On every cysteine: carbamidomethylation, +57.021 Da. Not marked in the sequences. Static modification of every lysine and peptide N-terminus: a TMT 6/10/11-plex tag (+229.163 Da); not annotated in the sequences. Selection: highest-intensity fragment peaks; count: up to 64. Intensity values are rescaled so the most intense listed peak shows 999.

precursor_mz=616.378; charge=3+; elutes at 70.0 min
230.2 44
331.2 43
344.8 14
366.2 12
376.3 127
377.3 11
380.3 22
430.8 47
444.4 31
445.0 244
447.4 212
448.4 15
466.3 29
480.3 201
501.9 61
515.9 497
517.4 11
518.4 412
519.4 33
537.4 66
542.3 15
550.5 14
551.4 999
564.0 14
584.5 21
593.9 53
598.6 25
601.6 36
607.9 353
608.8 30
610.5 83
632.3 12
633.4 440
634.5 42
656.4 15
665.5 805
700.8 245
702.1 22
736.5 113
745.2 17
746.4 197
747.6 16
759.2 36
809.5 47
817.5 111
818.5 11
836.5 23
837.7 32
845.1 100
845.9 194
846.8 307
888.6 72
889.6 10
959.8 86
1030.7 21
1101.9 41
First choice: TKAEAAAIDAAK (confidence 0.99)
Modified residues: only the fixed ones
Theoretical neutral mass: 1846.1132 Da
Backbone bonds with an ion: 8 of 11
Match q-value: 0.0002
Neutral mass: 1846.112 Da
Order not shown by the fragments: K2-A3, E4-A6
Assignments:
230.2 44 unknown
331.2 43 b1
344.8 14 unknown
366.2 12 unknown
376.3 127 y1
377.3 11 y1 M+1
380.3 22 b3^2+
430.8 47 unknown
444.4 31 unknown
445.0 244 y7^2+ or b4^2+
447.4 212 y2
448.4 15 y2 M+1
466.3 29 unknown
480.3 201 y8^2+ or b5^2+
501.9 61 unknown
515.9 497 b6^2+
517.4 11 unknown
518.4 412 y3
519.4 33 y3 M+1
537.4 66 unknown
542.3 15 unknown
550.5 14 unknown
551.4 999 b7^2+
564.0 14 unknown
584.5 21 unknown
593.9 53 unknown
598.6 25 unknown
601.6 36 unknown
607.9 353 b8^2+
608.8 30 unknown
610.5 83 p-18^3+
632.3 12 unknown
633.4 440 y4
634.5 42 y4 M+1
656.4 15 unknown
665.5 805 b9^2+
700.8 245 b10^2+
702.1 22 unknown
736.5 113 b11^2+
745.2 17 unknown
746.4 197 y5
747.6 16 y5 M+1
759.2 36 y11^2+
809.5 47 unknown
817.5 111 y6
818.5 11 y6 M+1
836.5 23 unknown
837.7 32 unknown
845.1 100 unknown
845.9 194 unknown
846.8 307 unknown
888.6 72 unknown
889.6 10 unknown
959.8 86 unknown
1030.7 21 b6
1101.9 41 unknown

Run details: This sample is of Paratrimastix pyriformis origin. Experimental condition: material: cells; tmt channels: differential centrifugation subcellular fractions (LOPIT). enzyme=trypsin. Setup: Orbitrap Fusion, CID. The fragment scans are low resolution (about ±0.5 m/z).